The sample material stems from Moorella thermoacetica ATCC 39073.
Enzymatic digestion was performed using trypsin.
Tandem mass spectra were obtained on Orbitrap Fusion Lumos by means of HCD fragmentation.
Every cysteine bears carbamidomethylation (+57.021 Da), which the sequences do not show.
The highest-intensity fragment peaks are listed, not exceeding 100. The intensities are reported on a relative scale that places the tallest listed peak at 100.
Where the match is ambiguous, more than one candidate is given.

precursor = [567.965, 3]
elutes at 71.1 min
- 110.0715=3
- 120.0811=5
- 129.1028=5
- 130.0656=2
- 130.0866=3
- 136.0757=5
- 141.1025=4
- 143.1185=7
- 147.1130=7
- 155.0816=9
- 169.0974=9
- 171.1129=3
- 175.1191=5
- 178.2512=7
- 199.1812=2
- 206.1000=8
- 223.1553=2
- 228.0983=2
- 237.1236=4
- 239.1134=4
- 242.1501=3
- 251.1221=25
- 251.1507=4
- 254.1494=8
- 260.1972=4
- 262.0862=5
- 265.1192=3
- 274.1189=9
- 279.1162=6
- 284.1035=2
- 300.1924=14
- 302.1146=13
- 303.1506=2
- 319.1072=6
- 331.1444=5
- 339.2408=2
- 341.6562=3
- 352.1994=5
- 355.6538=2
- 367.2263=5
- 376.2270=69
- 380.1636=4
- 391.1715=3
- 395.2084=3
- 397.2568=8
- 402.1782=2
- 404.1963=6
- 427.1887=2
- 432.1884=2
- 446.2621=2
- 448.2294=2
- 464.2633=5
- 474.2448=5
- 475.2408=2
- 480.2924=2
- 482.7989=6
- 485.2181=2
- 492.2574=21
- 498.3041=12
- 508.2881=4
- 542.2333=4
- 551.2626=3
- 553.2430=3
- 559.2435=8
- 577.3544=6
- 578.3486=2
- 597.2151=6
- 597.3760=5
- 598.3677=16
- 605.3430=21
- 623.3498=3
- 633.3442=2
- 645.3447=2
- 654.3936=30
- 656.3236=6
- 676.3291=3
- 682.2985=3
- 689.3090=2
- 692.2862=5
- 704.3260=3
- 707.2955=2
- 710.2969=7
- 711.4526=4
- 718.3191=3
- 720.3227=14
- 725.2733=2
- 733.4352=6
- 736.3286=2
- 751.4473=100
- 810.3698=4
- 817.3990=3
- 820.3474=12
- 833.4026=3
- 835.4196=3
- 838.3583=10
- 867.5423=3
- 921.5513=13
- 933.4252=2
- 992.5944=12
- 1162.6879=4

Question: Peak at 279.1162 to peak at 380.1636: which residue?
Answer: The residue mass of threonine (T) is 101.0477, which matches the gap of 101.0474.

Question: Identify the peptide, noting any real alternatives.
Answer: MFTCGIAGLPGVTHIK, very strong

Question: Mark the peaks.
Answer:
  110.0715 imm. H
  120.0811 imm. F
  129.1028 y1-18
  130.0866 y1-17
  143.1185 internal-GI-28
  147.1130 y1
  155.0816 internal-PG
  171.1129 internal-GI
  223.1553 internal-HI-28
  239.1134 internal-TH
  242.1501 internal-GIA
  251.1221 a2
  251.1507 internal-HI
  254.1494 internal-PGV
  260.1972 y2
  262.0862 internal-TC
  279.1162 b2
  319.1072 internal-TCG
  331.1444 internal-CGI
  352.1994 internal-THI
  376.2270 y7(2+)
  380.1636 b3
  397.2568 y3
  402.1782 internal-CGIA
  432.1884 internal-TCGI
  480.2924 y4-18
  492.2574 internal-PGVTH
  498.3041 y4
  597.2151 b5
  597.3760 y5
  605.3430 internal-PGVTHI
  654.3936 y6
  692.2862 b6-18
  710.2969 b6
  733.4352 y7-18
  751.4473 y7
  810.3698 a8
  820.3474 b8-18
  838.3583 b8
  921.5513 y9
  933.4252 b9-18
  992.5944 y10
  1162.6879 y12